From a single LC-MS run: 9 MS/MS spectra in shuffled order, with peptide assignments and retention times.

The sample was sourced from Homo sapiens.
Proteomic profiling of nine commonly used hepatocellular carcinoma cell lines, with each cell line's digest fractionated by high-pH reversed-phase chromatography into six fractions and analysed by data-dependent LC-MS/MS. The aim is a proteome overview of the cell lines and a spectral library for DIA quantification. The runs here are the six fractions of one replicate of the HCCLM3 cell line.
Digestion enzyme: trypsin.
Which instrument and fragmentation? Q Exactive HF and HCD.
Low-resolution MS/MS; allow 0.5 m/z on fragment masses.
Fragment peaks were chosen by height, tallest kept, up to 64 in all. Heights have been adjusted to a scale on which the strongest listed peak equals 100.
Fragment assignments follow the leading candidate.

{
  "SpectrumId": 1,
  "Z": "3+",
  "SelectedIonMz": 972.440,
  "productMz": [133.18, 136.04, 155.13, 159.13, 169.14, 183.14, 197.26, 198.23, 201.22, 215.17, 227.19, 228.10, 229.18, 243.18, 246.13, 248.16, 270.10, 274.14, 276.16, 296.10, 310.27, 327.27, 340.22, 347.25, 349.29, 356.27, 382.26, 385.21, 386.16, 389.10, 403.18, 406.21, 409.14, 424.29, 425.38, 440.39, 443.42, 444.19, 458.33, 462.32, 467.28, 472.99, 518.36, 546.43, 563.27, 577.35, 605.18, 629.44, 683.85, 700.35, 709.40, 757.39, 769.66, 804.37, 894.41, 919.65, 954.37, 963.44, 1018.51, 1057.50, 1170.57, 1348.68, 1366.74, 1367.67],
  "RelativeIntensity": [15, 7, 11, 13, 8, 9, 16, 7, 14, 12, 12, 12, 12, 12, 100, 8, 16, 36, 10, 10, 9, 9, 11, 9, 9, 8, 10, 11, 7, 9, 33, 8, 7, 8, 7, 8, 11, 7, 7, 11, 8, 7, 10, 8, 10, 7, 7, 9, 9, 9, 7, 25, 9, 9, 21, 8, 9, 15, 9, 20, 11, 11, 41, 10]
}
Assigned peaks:
- y(2) +TK, 248.16
- y(3) +T, 349.29
- y(4) +L, 462.32
- y(5) +T, 563.27
- y(6) +H, 700.35
- y(7) +G, 757.39
- y(8) +H, 894.41
- y(9) +Y, 1057.50
- y(10) +I, 1170.57
- y(12) +PV, 1366.74
- y(12)++, 683.85
- b(2) +C[Carbamidomethyl]I, 274.14
- b(3) +E, 403.18
- y(5)-NH3, 546.43
- y(12)-H2O, 1348.68
- b(3)-H2O, 385.21
- a(2), 246.13
- Imm-Y, 136.04
- Imm-W, 159.13
- y(12) isotope, 1367.67
Leading candidate: C[Carbamidomethyl]IELDC[Carbamidomethyl]WDGPDGMPVIYHGHTLTTK
Conf.: near certain, 99%
Alternatives: nothing close
RT: 62.9 min

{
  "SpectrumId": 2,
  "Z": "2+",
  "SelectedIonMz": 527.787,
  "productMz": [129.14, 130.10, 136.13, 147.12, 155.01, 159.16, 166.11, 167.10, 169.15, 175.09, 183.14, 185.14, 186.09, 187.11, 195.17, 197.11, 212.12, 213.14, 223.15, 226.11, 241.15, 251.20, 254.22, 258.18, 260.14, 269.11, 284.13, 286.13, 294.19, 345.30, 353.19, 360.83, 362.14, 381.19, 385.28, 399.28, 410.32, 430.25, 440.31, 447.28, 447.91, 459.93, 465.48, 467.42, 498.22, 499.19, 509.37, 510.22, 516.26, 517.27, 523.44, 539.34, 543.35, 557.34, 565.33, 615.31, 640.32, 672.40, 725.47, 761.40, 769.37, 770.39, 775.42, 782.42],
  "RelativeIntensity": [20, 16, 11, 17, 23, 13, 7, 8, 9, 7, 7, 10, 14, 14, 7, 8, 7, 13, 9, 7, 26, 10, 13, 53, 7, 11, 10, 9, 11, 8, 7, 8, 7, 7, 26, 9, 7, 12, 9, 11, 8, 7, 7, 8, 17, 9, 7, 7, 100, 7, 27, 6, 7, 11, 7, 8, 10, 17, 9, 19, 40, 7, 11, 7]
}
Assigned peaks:
- y(1) +K, 147.12
- y(3) +NT, 362.14
- y(5) +PG, 516.26
- y(6) +V, 615.31
- y(7) +G, 672.40
- y(8) +P, 769.37
- y(8)++, 385.28
- b(2) +WV, 286.13
- b(4) +PG, 440.31
- b(5) +V, 539.34
- y(1)-H2O, 129.14
- y(5)-H2O, 498.22
- a(2), 258.18
- y(5) isotope, 517.27
- y(8) isotope, 770.39
Leading candidate: WVPGVPGNTK
Conf.: near certain, 99%
Alternatives: nothing close
RT: 38.6 min

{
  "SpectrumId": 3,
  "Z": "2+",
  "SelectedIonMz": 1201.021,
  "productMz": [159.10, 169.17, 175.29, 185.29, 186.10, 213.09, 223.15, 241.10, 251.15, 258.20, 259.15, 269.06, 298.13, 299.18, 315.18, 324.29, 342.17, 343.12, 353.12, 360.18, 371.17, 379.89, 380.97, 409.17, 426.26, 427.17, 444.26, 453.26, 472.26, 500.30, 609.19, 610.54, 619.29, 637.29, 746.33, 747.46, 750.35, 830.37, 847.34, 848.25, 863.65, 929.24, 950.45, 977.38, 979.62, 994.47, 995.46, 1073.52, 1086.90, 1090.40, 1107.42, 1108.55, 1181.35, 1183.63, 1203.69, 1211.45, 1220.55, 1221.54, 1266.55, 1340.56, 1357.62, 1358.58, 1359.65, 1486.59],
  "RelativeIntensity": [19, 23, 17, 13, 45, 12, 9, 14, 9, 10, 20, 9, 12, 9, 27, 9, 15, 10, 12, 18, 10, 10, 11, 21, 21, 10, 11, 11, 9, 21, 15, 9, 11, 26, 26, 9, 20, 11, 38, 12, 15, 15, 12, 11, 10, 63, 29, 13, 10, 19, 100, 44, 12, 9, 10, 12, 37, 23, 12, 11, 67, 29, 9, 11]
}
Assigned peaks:
- y(1) +R, 175.29
- y(3) +HN, 426.26
- y(5) +C[Carbamidomethyl]C[Carbamidomethyl], 746.33
- y(6) +T, 847.34
- y(7) +F, 994.47
- y(8) +L, 1107.42
- y(9) +I, 1220.55
- y(10) +H, 1357.62
- y(11) +E, 1486.59
- y(14)++ +PSW, 929.24
- b(2) +GQ, 186.10
- b(3) +E, 315.18
- b(4) +E, 444.26
- y(3)-NH3, 409.17
- y(6)-NH3, 830.37
- y(7)-NH3, 977.38
- b(2)-NH3, 169.17
- b(3)-NH3, 298.13
- a(11), 1266.55
- y(15)++ or b(16)-H2O++, 979.62
- Imm-W, 159.10
- y(5) isotope, 747.46
- y(6) isotope, 848.25
- y(7) isotope, 995.46
- y(8) isotope, 1108.55
- y(9) isotope, 1221.54
- y(10) isotope, 1358.58
Leading candidate: GQEETPSWEHILFTC[Carbamidomethyl]C[Carbamidomethyl]HNR
Conf.: near certain, 99%
Alternatives: nothing close
RT: 58.3 min

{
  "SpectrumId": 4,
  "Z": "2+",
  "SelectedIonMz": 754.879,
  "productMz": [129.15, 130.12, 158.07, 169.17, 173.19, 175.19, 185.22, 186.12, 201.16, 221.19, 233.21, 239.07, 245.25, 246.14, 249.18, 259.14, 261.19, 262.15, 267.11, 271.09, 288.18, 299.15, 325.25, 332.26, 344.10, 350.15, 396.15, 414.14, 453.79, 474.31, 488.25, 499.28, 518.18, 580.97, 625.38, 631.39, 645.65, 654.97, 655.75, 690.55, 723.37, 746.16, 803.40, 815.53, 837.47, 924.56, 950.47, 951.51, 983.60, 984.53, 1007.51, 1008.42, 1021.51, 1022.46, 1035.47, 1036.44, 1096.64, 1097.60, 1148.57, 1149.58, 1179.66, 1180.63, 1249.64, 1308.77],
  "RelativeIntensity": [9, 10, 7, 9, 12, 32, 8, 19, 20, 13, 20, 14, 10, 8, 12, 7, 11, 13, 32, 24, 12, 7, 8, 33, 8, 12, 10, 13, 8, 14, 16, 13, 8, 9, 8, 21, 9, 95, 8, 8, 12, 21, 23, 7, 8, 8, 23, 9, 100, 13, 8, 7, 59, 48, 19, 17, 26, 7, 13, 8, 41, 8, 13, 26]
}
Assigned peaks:
- y(1) +R, 175.19
- y(2) +S, 262.15
- y(4) +LV, 474.31
- y(6) +SE, 690.55
- y(7) +F, 837.47
- y(8) +S, 924.56
- y(9) +P, 1021.51
- y(11) +MR, 1308.77
- y(11)++, 654.97
- b(2) +AE, 201.16
- b(3) +M, 332.26
- b(4) +R, 488.25
- b(9), 1035.47
- b(10) +L, 1148.57
- y(1)-NH3, 158.07
- y(2)-NH3, 245.25
- a(2), 173.19
- a(9), 1007.51
- b(8)++ or y(8)-H2O++, 453.79
- precursor-H2O++, 746.16
- y(9) isotope, 1022.46
- b(10) isotope, 1149.58
Leading candidate: AEMRPSFSELVSR
Conf.: near certain, 99%
Alternatives: nothing close
RT: 47.7 min

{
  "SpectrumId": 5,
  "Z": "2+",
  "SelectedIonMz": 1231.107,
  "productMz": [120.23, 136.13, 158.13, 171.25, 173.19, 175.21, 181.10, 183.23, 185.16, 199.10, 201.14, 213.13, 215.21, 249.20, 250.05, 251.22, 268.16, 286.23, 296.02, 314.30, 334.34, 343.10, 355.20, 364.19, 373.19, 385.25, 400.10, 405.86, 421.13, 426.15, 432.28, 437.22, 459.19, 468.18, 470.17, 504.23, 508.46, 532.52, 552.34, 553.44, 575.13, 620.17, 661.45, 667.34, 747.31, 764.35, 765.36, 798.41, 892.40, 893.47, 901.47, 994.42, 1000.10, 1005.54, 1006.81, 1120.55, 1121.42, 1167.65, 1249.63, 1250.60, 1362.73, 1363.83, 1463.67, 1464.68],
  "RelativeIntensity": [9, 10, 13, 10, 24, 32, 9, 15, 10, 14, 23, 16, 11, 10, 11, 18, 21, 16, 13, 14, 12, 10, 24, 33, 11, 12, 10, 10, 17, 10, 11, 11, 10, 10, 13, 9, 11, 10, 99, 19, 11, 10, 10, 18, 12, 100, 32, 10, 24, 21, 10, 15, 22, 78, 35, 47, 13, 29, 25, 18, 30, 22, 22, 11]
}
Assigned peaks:
- y(1) +R, 175.21
- y(4) +TLY, 552.34
- y(5) +D, 667.34
- y(6) +P, 764.35
- y(7) +K, 892.40
- y(8) +L, 1005.54
- y(9) +D, 1120.55
- y(10) +E, 1249.63
- y(11) +L, 1362.73
- y(12) +T, 1463.67
- y(17)++, 1000.10
- b(2) +VT, 201.14
- b(6), 661.45
- y(1)-NH3, 158.13
- y(6)-NH3, 747.31
- a(2), 173.19
- Imm-Y, 136.13
- y(4) isotope, 553.44
- y(6) isotope, 765.36
- y(9) isotope, 1121.42
- y(10) isotope, 1250.60
- y(11) isotope, 1363.83
- y(12) isotope, 1464.68
Leading candidate: VTFDPTSSYTLEDLKPDTLYR
Conf.: near certain, 99%
Alternatives: nothing close
RT: 68.0 min

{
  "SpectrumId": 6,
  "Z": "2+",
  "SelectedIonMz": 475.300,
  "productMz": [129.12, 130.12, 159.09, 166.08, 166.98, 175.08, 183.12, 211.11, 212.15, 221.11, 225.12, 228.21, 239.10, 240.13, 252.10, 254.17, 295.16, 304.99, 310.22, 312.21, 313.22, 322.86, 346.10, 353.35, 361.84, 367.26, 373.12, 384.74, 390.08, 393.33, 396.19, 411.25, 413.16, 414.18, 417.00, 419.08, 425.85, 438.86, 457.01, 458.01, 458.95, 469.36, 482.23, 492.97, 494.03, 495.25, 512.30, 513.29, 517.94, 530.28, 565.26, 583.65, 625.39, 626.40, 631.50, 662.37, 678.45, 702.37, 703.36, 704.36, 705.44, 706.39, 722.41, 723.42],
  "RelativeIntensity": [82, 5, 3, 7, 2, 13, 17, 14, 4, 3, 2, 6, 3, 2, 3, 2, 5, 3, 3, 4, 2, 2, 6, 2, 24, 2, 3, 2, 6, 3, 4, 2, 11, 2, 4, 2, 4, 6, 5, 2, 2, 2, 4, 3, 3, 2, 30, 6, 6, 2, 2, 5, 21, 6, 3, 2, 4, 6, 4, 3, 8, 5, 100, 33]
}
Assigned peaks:
- y(1) +R, 175.08
- y(5), 625.39
- y(6) +P, 722.41
- y(6)++, 361.84
- b(2) +KV, 228.21
- b(6), 678.45
- y(2)-H2O, 254.17
- y(6)-NH3, 705.44
- b(2)-NH3, 211.11
- y(5) isotope, 626.40
- y(6) isotope, 723.42
Leading candidate: KVPPQKPR
Conf.: near certain, 99%
Alternatives: nothing close
RT: 11.3 min

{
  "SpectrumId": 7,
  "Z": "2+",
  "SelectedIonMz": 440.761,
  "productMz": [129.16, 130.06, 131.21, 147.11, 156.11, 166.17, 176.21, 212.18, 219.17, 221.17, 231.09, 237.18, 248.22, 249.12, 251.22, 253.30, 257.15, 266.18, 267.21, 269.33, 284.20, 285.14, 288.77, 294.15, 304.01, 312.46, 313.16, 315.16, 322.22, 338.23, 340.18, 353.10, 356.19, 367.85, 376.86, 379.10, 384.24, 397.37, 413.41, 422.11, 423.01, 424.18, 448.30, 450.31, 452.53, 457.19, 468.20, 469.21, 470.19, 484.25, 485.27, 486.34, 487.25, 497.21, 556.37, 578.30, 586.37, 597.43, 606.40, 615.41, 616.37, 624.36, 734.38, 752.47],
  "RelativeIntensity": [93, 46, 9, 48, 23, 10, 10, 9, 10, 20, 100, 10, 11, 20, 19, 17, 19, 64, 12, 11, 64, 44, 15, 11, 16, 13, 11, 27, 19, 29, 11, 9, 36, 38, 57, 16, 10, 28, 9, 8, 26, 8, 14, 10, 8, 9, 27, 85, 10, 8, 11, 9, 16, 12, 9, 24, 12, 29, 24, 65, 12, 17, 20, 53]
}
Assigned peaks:
- y(1) +K, 147.11
- y(2) +H, 284.20
- y(3) +L, 397.37
- y(4) +A, 468.20
- y(5) +F, 615.41
- y(6) +H, 752.47
- y(6)++, 376.86
- b(2) +KH, 266.18
- b(4) +FA, 484.25
- b(5) +L, 597.43
- b(6) +H, 734.38
- b(6)++, 367.85
- y(1)-H2O, 129.16
- b(2)-H2O, 248.22
- b(2)-NH3, 249.12
- y(5) isotope, 616.37
Leading candidate: KHFALHK
Conf.: near certain, 99%
Alternatives: nothing close
RT: 10.4 min

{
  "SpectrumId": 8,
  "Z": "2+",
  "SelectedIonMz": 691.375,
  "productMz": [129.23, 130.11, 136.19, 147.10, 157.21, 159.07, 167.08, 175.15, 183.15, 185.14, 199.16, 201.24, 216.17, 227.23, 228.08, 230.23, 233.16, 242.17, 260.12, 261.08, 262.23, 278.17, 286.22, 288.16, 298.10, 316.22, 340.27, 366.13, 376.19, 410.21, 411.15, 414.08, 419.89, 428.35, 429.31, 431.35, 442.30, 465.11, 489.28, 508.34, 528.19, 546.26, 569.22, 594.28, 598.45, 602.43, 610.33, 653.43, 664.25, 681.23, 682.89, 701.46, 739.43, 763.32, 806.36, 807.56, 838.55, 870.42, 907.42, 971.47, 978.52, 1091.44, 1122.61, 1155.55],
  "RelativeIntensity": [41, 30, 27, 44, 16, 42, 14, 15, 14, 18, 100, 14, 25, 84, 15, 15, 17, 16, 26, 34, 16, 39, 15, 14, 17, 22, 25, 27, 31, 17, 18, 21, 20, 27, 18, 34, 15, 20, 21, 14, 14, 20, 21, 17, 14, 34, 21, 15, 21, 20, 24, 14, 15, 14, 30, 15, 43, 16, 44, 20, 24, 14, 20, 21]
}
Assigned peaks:
- y(1) +K, 147.10
- y(2) +L, 260.12
- y(5) +TGA, 489.28
- y(6) +I, 602.43
- y(7) +V, 701.46
- y(8) +H, 838.55
- y(8)++, 419.89
- y(11)++ +EDI, 598.45
- b(2) +WE, 316.22
- b(3) +D, 431.35
- b(5) +IH, 681.23
- b(10), 1122.61
- y(1)-H2O, 129.23
- y(2)-H2O, 242.17
- b(2)-H2O, 298.10
- a(2), 288.16
- a(5), 653.43
Leading candidate: WEDIHVITGALK
Conf.: near certain, 99%
Alternatives: nothing close
RT: 55.8 min

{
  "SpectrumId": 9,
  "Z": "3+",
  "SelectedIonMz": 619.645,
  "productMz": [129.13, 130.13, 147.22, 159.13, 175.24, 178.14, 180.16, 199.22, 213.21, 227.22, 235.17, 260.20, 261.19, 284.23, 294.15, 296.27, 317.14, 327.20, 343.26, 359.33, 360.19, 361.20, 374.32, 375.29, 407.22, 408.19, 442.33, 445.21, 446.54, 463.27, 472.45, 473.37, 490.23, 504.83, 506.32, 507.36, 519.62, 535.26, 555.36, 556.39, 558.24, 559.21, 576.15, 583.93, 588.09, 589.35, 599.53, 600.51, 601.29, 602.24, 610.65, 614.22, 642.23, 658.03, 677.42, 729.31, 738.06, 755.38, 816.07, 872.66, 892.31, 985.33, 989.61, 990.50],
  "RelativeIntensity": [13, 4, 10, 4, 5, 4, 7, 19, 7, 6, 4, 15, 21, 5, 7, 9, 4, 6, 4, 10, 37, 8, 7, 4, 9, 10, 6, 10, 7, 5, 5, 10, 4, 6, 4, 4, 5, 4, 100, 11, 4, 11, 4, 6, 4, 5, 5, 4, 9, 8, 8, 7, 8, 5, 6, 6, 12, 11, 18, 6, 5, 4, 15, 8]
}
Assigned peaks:
- y(1) +K, 147.22
- y(2) +L, 260.20
- y(4) +ET, 490.23
- y(6) +HQ, 755.38
- y(8) +PH, 989.61
- y(11)++ +GMH, 658.03
- y(12)++ +C[Carbamidomethyl], 738.06
- y(14)++ +GV, 816.07
- y(15)++ +L, 872.66
- b(2) +IL, 227.22
- b(3) +G, 284.23
- y(1)-H2O, 129.13
- y(3)-H2O, 343.26
- y(5)-NH3, 601.29
- a(2), 199.22
- y(8) isotope, 990.50
Leading candidate: ILGVC[Carbamidomethyl]GMHPHHQETLK
Conf.: near certain, 99%
Alternatives: nothing close
RT: 26.7 min